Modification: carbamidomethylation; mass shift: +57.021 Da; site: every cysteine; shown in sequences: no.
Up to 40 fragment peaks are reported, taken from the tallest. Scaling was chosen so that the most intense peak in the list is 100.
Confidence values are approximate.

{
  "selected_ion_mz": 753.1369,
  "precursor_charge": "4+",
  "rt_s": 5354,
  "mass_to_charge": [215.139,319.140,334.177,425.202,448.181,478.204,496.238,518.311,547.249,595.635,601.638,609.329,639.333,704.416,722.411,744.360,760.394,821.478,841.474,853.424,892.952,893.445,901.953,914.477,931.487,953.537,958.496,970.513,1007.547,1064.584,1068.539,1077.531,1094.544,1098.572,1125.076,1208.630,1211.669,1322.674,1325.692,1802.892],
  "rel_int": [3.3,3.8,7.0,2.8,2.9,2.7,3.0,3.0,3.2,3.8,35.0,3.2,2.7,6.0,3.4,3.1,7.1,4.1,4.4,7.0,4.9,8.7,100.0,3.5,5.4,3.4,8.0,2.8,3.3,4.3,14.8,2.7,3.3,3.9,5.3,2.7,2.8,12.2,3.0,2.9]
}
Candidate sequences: {"LTNGFEVIGYIPGEGHNLQEHSVVMIR": "near certain, 99%"}
Mods: none; Molecular formula: C134H209N37O40S; Calculated monoisotopic mass: 3008.5178 Da; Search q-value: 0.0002
Identified fragments: 215.14 b2; 319.14 int NGF; 334.18 int IGY; 448.18 int NGFE; 478.20 int PGEGH; 518.31 y4; 601.64 y16 3+; 639.33 y17 3+; 704.42 y6; 744.36 b7-NH3; 760.39 y13 2+; 841.47 y7; 853.42 y15 2+; 892.95 y16-H2O 2+; 893.45 y16-NH3 2+; 901.95 y16 2+; 931.49 b9; 958.50 y17 2+; 970.51 y8; 1068.54 y19 2+; 1077.53 b10-NH3; 1094.54 b10; 1098.57 y9; 1125.08 y20 2+; 1211.67 y10; 1325.69 y11; 1802.89 y16

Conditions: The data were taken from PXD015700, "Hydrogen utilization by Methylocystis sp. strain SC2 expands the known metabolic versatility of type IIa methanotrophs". Sample species: Methylocystis hydrogenophila. Protease used: trypsin. Acquisition instrument: Q Exactive.